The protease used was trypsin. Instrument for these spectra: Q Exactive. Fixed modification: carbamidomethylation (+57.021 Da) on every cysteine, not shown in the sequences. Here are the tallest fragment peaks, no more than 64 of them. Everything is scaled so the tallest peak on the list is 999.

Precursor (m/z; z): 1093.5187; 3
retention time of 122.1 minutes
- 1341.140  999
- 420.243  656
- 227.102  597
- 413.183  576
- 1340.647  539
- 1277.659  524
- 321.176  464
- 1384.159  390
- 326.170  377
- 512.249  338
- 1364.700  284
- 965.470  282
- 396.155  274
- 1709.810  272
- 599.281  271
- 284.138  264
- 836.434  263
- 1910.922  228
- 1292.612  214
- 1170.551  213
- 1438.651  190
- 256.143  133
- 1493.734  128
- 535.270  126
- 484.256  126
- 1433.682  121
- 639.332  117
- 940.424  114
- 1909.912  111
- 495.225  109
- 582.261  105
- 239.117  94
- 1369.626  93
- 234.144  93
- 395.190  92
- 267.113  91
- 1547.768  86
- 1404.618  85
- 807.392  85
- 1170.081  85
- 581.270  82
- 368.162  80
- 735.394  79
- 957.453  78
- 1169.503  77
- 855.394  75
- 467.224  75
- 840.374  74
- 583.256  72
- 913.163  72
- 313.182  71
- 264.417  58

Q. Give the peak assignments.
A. 234.144 [y2], 321.176 [y3], 420.243 [y4], 535.270 [y5], 735.394 [y7], 836.434 [y8], 965.470 [y9], 1277.659 [y12], 639.332 [y12++], 1364.700 [y13], 1493.734 [y14], 1709.810 [y16], 855.394 [y16++], 1909.912 [y18], 1170.081 [y22++], 1340.647 [y25++], 1384.159 [y26++], 1433.682 [y27++], 284.138 [b2], 413.183 [b3], 512.249 [b4], 599.281 [b5], 1169.503 [b10], 1369.626 [b12], 581.270 [b5-H2O], 1438.651 [b13-H2O], 256.143 [a2], 484.256 [a4], 227.102 [int PE], 326.170 [int PEV], 1341.140 [y25++ M+1], 1910.922 [y18 M+1]

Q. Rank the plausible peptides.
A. WPEVSPEDTQSLSLSEESPSKETSLDVSSK
Confidence: 0.99